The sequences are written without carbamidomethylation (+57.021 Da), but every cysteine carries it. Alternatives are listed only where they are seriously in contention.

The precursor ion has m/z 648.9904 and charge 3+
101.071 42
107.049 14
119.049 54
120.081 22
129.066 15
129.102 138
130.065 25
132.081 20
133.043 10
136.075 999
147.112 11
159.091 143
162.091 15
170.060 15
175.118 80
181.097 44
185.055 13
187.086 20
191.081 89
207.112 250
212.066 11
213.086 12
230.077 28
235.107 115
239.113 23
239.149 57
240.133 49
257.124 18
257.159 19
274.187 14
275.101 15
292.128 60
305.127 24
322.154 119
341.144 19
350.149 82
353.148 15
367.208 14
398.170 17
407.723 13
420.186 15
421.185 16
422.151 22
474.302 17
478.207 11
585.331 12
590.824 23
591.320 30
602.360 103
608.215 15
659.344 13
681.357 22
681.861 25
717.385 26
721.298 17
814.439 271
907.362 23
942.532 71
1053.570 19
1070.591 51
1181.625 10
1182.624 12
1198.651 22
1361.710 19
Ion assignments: y1 at 175.118 | y2 at 274.187 | y4 at 474.302 | y5 at 602.360 | y6 at 717.385 | y7 at 814.439 | y7^2 at 407.723 | y8 at 942.532 | y9 at 1070.591 | y10 at 1198.651 | y11 at 1361.710 | y11^2 at 681.357 | b2 at 235.107 | b3 at 398.170 | y2-17 at 257.159 | y5-17 at 585.331 | y9-17 at 1053.570 | y10-17 at 1181.625 | y10-18^2 at 590.824 | y10-17^2 at 591.320 | a2 at 207.112 | internal-PD at 213.086 | internal-QQ at 257.124 | internal-YQ at 292.128 | internal-YW-28 at 322.154 | internal-PDQ at 341.144 | internal-YW at 350.149 | internal-YQQ at 420.186 | internal-AYW at 421.185 | internal-WYQ at 478.207 | imm. Q at 101.071 | imm. Y at 136.075 | imm. W at 159.091 | y11^2 isotope at 681.861 | y10-17 isotope at 1182.624
Proposed sequence: YAYWYQQKPDQSIVR 99%
PTMs: none
Theoretical neutral mass: 1943.9530 Da
Mass error: -1.9 ppm
Intensity explained: 77%
Backbone bonds with an ion: 12 of 14
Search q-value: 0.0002
Measured neutral mass: 1943.949 Da
Stretches of unproven order: Y1-A2, S12-I13

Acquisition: Material from Rattus norvegicus was analysed. The sample: method: nanoLC-MS/MS, data-dependent acquisition, label-free. The proteins underwent trypsin digestion.